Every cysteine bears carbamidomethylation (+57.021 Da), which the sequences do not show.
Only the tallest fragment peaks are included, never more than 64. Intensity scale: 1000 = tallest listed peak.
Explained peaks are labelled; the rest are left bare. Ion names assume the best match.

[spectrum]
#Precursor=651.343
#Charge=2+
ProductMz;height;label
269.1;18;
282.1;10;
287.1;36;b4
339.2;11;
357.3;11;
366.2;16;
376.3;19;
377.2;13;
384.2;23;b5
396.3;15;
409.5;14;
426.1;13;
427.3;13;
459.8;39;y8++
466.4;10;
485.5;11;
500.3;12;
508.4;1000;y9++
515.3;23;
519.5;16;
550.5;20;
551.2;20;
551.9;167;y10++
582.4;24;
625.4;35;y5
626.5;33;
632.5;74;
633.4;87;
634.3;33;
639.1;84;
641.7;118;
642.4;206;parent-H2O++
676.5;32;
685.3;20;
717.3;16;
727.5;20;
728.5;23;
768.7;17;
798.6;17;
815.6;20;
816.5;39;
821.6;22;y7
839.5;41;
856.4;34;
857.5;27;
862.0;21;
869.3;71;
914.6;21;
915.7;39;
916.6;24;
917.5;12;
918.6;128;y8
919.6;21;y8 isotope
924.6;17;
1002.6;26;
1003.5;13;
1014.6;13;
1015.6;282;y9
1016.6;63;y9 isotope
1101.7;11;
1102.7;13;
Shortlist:
1) AGASPPPVSELDR(+6) (prob. 99%)
Elemental formula: C49[13C]6H90N16O20
Theoretical neutral mass: 1300.6719 Da
Explained intensity: 61%
Cleavages seen: 5 of 12
Neutral mass: 1300.671 Da
Order not fixed by the main ion series: A1-A3, P7-V8, S9-R13

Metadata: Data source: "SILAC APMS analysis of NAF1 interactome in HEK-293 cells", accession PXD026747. The sample originates from Homo sapiens. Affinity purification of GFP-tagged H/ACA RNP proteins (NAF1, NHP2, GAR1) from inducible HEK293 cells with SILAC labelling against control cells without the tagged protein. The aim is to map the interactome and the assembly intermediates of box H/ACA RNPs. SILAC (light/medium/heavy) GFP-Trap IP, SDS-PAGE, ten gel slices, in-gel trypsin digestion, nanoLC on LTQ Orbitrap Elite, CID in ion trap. Digestion protease: trypsin. For these measurements the instrument was LTQ Orbitrap Elite. Fragment masses are of low resolution, good to about 0.5 m/z.